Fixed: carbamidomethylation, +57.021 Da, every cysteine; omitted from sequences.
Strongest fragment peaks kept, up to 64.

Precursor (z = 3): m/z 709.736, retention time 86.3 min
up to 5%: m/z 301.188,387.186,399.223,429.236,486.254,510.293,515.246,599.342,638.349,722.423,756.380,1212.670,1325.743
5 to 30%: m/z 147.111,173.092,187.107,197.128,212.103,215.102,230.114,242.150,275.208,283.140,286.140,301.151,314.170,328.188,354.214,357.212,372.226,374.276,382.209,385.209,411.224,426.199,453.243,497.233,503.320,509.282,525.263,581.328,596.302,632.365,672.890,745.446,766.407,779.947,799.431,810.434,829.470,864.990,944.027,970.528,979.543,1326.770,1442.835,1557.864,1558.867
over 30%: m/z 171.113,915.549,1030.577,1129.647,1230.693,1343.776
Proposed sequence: GLAGTAVDVLTVDGLLEEVKK
Posterior probability: 0.99
Mods: none; Elemental formula: C94H163N23O32; Calculated monoisotopic mass: 2126.1835 Da; Explained intensity: 77%; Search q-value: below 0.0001; From protein: Peptidase M20 domain-containing protein 2 (SMACR_07765, A0A8S8ZP68); Taxon: Sordaria macrospora; Residues whose order the peaks leave open: G1-L2, G4-V7, G14-L15
Annotation: 147.111 y1, 171.113 b2, 173.092 int. TA, 187.107 int. VD-CO, 212.103 int. AGT-H2O, 215.102 int. VD, 230.114 int. AGT, 242.150 b3, 275.208 y2, 286.140 int. AVD, 301.151 int. AGTA, 314.170 int. VDV, 328.188 int. DVL, 357.212 int. EVK, 374.276 y3, 382.209 b5-H2O, 385.209 int. AVDV, 387.186 int. TAVD, 399.223 int. DGLL, 429.236 int. DVLT, 453.243 b6-H2O, 486.254 int. EEVK, 503.320 y4, 632.365 y5, 745.446 y6, 766.407 b9-H2O, 915.549 y8, 970.528 y19-NH3++, 1030.577 y9, 1129.647 y10, 1230.693 y11, 1343.776 y12, 1442.835 y13, 1557.864 y14, 1558.867 y14 13C

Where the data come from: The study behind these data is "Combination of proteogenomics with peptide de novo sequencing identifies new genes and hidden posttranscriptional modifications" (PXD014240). Biological source: Sordaria macrospora. Sample conditions: strain: R19027 (wild type); genotype: wild type; genome: PRJNA391581; material: mycelium; time: 7 days; medium: BMM liquid medium; method: trypsin digestion, pH 8. The digesting enzyme was trypsin.